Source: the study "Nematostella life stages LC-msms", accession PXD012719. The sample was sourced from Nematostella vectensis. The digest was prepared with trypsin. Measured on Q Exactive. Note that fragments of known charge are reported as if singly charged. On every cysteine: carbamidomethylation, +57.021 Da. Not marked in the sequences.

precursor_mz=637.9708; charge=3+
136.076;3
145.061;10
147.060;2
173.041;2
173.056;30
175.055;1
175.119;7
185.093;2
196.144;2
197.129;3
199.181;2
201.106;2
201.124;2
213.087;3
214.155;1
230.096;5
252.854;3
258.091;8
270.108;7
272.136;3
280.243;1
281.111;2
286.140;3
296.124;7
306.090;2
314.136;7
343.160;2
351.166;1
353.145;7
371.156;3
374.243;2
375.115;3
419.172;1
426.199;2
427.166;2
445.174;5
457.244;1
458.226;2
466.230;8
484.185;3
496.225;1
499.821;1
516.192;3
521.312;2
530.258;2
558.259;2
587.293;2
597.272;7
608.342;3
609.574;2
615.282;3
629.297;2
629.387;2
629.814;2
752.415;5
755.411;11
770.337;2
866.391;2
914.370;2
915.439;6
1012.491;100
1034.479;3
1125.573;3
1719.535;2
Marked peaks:
| m/z | ion |
|---|---|
| 374.243 | y3 |
| 521.312 | y4 |
| 608.342 | y5 |
| 755.411 | y6 |
| 915.439 | y7 |
| 458.226 | y7 2+ |
| 1012.491 | y8 |
| 1125.573 | y9 |
| 173.056 | b1 |
| 286.140 | b2 |
| 343.160 | b3 |
| 145.061 | a1 |
| 185.093 | int(PD-CO) |
| 213.087 | int(PD) |
| 230.096 | int(PC-CO) |
| 258.091 | int(PC) |
| 270.108 | int(GPD) |
| 296.124 | int(PDT-H2O) |
| 314.136 | int(PDT) |
| 371.156 | int(GPDT) |
| 445.174 | int(PDTM) |
| 558.259 | int(PDTMI) |
Match: [Carbamyl]-EIGPDTMIPCFSFNLK, 0.90
Modified residues: carbamylation on the N-terminus
Formula: C85H130N20O26S2
Theoretical neutral mass: 1910.8907 Da
Mass error: -0.0 ppm
Bond coverage: 10 of 15
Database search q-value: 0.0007
Neutral mass: 1910.891 Da
Order taken from the database: P4-M7, N14-K16